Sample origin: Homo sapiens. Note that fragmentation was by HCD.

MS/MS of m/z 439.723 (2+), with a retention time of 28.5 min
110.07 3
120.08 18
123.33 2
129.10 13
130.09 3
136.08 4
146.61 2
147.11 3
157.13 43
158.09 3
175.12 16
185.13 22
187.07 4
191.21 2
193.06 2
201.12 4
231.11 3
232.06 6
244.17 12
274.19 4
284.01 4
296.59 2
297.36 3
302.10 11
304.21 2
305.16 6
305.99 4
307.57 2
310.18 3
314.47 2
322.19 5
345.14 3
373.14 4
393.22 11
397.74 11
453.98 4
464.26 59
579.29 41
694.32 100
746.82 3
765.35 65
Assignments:
y(1)	175.12
y(2)	322.19
y(3)	393.22
y(4)	464.26
y(5)	579.29
y(6)	694.32
y(7)	765.35
b(2)	185.13
y(1)-NH3	158.09
y(2)-NH3	305.16
a(2)	157.13
internal-AD	187.07
internal-ADD	302.10
internal-ADDA	373.14
imm(F)	120.08
Assignment: LADDAAFR
Probability correct: 0.99
Other candidates: none close
Chemical formula: C38H59N11O13 | Matched intensity: 80% | From protein: Tuberoinfundibular peptide of 39 residues (PTH2, Q96A98) | Species: Homo sapiens | Neutral mass: 877.431 Da